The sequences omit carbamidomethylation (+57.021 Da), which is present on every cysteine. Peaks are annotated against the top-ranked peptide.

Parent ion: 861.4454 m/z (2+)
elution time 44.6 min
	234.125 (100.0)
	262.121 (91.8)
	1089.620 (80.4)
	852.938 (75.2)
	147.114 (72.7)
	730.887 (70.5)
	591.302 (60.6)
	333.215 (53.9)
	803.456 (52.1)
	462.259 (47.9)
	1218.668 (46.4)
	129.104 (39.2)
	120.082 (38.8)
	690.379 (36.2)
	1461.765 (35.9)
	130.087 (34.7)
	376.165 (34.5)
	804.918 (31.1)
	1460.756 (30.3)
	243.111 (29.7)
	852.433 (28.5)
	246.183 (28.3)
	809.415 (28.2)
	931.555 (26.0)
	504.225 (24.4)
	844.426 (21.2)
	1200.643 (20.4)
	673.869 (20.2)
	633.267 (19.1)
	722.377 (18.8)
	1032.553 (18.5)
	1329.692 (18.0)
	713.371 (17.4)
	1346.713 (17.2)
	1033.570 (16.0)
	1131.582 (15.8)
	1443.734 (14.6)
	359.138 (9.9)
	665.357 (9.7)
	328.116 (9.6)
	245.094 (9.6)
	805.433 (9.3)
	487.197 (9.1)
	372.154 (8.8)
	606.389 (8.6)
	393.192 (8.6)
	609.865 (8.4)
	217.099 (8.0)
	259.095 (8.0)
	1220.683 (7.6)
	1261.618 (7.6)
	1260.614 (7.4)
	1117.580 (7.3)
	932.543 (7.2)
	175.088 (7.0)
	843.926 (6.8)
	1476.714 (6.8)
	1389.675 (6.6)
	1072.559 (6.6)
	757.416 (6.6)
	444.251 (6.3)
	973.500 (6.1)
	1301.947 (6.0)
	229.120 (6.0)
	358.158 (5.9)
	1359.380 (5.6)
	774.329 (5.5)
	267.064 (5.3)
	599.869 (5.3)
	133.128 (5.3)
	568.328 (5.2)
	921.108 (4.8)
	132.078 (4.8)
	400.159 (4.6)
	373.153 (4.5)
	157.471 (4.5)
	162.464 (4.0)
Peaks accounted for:
* 120.08 = imm F
* 129.10 = y1-18
* 130.09 = y1-17
* 147.11 = y1
* 229.12 = internal-VE
* 234.13 = a2
* 243.11 = internal-NQ
* 245.09 = b2-17
* 246.18 = y2
* 259.10 = internal-EE
* 262.12 = b2
* 333.22 = y3
* 358.16 = b3-18
* 359.14 = b3-17
* 372.15 = internal-NQE
* 376.17 = b3
* 444.25 = y4-18
* 462.26 = y4
* 487.20 = b4-17
* 504.23 = b4
* 591.30 = y5
* 633.27 = b5
* 665.36 = y12-17^2
* 673.87 = y12^2
* 690.38 = y6
* 722.38 = y13-17^2
* 730.89 = y13^2
* 803.46 = y7
* 852.43 = prec-18^2
* 852.94 = prec-17^2
* 931.56 = y8
* 1089.62 = y10
* 1131.58 = b10
* 1200.64 = y11-18
* 1218.67 = y11
* 1260.61 = b11
* 1261.62 = b11 isotope
* 1329.69 = y12-17
* 1346.71 = y12
* 1389.68 = b12
* 1443.73 = y13-17
* 1460.76 = y13
* 1461.77 = y13 isotope
* 1476.71 = b13
Likeliest peptide: NFNQEGTKLVEESVK
Certainty: 99%
Close rivals: none
PTMs: none | Molecular formula: C74H120N20O27 | Monoisotopic mass: 1720.8632 Da | Error: +7.6 ppm | From protein: Kinesin-like protein KIF11 (KIF11, P52732) | Protein's organism: Homo sapiens | Precursor neutral mass: 1720.876 Da | Residues whose order the peaks leave open: N1-F2, G6-T7

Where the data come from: Species of origin: Homo sapiens. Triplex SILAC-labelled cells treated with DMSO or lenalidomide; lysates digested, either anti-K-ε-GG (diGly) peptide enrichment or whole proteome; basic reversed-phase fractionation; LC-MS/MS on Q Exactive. Experimental condition: extract: whole proteome; method: triplex SILAC (light/medium/heavy), basic reversed-phase fractionation, Q Exactive; silac mix: light DMSO, medium lenalidomide 1 uM, heavy lenalidomide 10 uM; fraction: 18. Proteolysis: trypsin. Peptide fragmentation: HCD.